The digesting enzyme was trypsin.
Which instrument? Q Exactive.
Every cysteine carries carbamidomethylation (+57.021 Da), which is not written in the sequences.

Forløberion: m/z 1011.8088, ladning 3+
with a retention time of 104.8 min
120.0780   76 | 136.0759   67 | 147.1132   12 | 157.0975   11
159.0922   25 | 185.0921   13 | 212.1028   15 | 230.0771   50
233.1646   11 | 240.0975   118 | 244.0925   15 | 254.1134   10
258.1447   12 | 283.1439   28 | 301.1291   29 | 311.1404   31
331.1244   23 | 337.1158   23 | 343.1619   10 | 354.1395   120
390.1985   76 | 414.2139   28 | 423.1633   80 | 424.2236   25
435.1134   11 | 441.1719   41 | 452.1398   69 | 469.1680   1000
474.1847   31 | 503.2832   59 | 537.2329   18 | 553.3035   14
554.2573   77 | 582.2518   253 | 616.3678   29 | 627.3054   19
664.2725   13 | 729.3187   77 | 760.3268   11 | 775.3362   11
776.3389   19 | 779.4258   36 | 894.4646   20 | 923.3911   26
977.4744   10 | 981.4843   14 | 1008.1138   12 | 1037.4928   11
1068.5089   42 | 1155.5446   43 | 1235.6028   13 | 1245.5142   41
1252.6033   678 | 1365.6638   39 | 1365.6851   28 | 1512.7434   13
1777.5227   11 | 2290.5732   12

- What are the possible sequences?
  [Gln->pyro-Glu]-QQNDLFSENWLYFLPSSSDYLLNEK [0.99]

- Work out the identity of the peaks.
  {"b4": 469.1680, "y11": 1252.6033, "b5": 582.2518, "b3": 354.1395, "b2": 240.0975, "b6": 729.3187, "a5": 554.2573, "imm. F": 120.0780, "y3": 390.1985, "b4-17": 452.1398, "imm. Y": 136.0759, "y4": 503.2832, "int(ND)": 230.0771, "y10": 1155.5446, "y9": 1068.5089, "b10": 1245.5142, "a4": 441.1719, "y6": 779.4258, "int(PSSSD)": 474.1847, "int(YF)": 311.1404, "y5": 616.3678, "int(NW)": 301.1291, "int(YF-28)": 283.1439, "int(NWL)": 414.2139, "y12": 1365.6851, "imm. W": 159.0922, "int(LYF)": 424.2236, "int(SEN)": 331.1244, "b3-17": 337.1158, "y7": 894.4646, "int(EN)": 244.0925, "a2": 212.1028, "y8": 981.4843, "int(PS)": 185.0921, "y13": 1512.7434, "y1": 147.1132, "y2-18": 258.1447, "int(PS-28)": 157.0975, "int(NDL)": 343.1619}

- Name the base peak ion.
  What appears at m/z 469.1680 is b4, namely the first 4 residues (QQND), charge 1+.

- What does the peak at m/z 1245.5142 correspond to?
  The peak at m/z 1245.5142 comes from b10, that is, the first 10 residues (QQNDLFSENW), charge 1+.

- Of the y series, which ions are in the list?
  y1, y3, y4, y5, y6, y7, y8, y9, y10, y11, y12 and y13.

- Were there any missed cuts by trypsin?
  No.